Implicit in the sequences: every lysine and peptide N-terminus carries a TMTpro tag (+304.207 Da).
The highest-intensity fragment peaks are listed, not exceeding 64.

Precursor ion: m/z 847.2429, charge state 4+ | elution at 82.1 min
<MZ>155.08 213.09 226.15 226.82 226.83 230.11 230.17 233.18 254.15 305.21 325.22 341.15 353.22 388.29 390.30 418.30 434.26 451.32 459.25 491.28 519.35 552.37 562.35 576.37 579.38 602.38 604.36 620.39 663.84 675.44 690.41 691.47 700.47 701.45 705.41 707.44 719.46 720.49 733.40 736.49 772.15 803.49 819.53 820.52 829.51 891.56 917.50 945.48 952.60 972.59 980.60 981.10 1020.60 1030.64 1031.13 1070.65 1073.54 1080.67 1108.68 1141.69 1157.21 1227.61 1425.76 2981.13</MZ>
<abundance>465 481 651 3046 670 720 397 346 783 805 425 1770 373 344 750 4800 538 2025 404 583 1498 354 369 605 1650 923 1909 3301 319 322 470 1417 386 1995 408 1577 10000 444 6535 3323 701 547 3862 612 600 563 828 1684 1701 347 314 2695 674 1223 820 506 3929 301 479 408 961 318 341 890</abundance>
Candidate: EGIEPDQPGVVGPIKQIEALQQK
Certainty: firm
Other possibilities: none found
Modified residues: only the fixed ones | Mass error: -0.4 ppm | Bonds covered: 17 of 22 | Precursor neutral mass: 3384.942 Da
Annotation: 254.15 = int(PGV), 305.21 = whole tag, 341.15 = int(PDQ), 353.22 = int(PGVV), 434.26 = b1, 451.32 = y1, 491.28 = b2, 562.35 = y2-NH3, 576.37 = a3, 579.38 = y2, 604.36 = b3, 690.41 = y3-NH3, 700.47 = int(GPIK), 705.41 = a4, 707.44 = y3, 733.40 = b4, 803.49 = y4-NH3, 820.52 = y4, 891.56 = y5, 945.48 = b6, 952.60 = y11^2, 972.59 = y12-NH3^2, 981.10 = y12^2, 1020.60 = y6, 1030.64 = y13^2, 1073.54 = b7, 1108.68 = y15^2, 1157.21 = y16^2, 1227.61 = b9, 1425.76 = b11

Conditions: The protease used was trypsin. Measurements were performed with Orbitrap Fusion Lumos as the instrument.